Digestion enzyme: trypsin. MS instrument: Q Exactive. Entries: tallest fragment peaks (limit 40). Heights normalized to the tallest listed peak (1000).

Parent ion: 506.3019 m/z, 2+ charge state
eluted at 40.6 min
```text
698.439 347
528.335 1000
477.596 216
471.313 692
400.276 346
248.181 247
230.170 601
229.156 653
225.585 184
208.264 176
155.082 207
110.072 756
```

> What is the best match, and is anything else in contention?
(tmt)-GLAGPTGPL (99%)

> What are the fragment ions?
155.082 → internal-GP
229.156 → y2+
230.170 → whole tag
400.276 → b2+
471.313 → b3+
528.335 → b4+

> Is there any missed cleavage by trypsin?
None present.

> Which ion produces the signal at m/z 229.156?
mz=229.156; ion=y2+; description=the last 2 residues (PL), charge 1+

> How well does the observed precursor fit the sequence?
With a calculated m/z of 506.3054, the error comes to -7.0 ppm.